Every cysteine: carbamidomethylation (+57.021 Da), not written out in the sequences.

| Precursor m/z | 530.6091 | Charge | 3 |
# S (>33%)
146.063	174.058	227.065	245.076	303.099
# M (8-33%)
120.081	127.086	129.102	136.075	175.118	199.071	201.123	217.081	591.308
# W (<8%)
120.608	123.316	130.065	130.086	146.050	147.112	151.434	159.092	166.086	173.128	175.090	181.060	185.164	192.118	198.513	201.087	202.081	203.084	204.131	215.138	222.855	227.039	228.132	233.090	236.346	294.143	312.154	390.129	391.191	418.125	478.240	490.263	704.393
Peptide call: AMAELQELLTVSER - 90%
PTMs: none
Molecular formula: C67H116N18O24S
Precursor error: -4.8 ppm
Bond coverage: 6 of 13
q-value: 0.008
Fragment matches:
a2: 175.090
y1: 175.118
b2: 203.084
y3: 391.191
y4: 490.263
y5: 591.308
y6: 704.393

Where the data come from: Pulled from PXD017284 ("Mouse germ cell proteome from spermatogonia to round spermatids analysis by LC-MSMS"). Sample origin: Mus musculus. Sample conditions: material: male germ cells; fraction: fraction 2. The enzyme used for digestion was trypsin. Precursors were fragmented using HCD; instrument: Q Exactive HF.